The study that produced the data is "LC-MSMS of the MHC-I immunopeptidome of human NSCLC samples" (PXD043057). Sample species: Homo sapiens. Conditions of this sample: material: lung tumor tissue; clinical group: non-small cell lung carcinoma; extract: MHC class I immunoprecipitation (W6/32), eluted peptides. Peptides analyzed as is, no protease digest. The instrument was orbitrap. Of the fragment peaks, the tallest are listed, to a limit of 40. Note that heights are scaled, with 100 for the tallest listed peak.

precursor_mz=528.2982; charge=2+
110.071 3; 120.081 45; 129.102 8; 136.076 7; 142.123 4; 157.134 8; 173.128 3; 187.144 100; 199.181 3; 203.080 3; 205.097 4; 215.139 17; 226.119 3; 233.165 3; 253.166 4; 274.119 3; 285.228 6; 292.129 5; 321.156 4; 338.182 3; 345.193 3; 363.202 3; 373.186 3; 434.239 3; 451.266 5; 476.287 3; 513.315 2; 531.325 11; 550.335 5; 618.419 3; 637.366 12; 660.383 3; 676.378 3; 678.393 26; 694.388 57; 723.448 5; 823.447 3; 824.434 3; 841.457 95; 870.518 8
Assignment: TLFGSVIRY 99%
Mods: none
Elemental formula: C50H78N12O13
Monoisotopic mass: 1054.5811 Da
Precursor mass error: +0.7 ppm
Cleavages seen: 6 of 8
From protein: Complement C1s subcomponent (C1S, P09871)
Location: 376-384
Taxon: Homo sapiens
Observed mass: 1054.582 Da
Order not shown by the fragments: T1-L2, R8-Y9
Marked peaks: {"120.081": "immonium F", "136.076": "immonium Y", "187.144": "a2", "205.097": "internal FG", "215.139": "b2", "274.119": "internal FGS-H2O", "292.129": "internal FGS", "321.156": "y2-NH3", "338.182": "y2", "434.239": "y3-NH3", "451.266": "y3", "550.335": "y4", "637.366": "y5", "676.378": "y6-H2O", "694.388": "y6", "823.447": "y7-H2O", "824.434": "y7-NH3", "841.457": "y7"}